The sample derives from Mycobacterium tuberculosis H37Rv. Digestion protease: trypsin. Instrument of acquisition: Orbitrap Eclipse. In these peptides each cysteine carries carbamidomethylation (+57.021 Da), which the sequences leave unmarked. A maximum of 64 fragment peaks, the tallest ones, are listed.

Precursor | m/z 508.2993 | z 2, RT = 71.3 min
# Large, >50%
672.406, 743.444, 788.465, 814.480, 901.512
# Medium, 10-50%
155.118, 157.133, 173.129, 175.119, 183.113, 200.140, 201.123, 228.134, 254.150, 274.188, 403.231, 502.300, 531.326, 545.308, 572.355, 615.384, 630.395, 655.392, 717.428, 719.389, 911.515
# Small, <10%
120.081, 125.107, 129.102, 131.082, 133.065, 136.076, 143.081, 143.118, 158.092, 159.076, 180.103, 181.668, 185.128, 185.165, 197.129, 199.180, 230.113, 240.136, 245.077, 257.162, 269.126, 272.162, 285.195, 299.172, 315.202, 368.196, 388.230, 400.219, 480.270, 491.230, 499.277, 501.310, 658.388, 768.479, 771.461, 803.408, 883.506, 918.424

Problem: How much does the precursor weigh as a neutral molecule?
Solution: Neutral mass = 2 × (m/z − 1.00728) = 1014.584 Da.

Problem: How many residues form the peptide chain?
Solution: 10 residues in total.

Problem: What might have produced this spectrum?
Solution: NLASVGSLVR
Estimated confidence: 98%

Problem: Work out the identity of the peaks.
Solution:
- 788.465: y8
- 717.428: y7
- 200.140: a2
- 175.119: y1
- 274.188: y2
- 531.326: y5
- 228.134: b2
- 630.395: y6
- 299.172: b3
- 257.162: y2-17
- 368.196: b4-18
- 158.092: y1-17
Probably mixed in: LSAAGLVEVR, charge 2, m/z 507.80; its peaks: b2 201.123, b3 272.162, b5 400.219, y3 403.231, y4 502.300, y5 615.384, y6 672.406, y7 743.444, y8 814.480, y9 901.512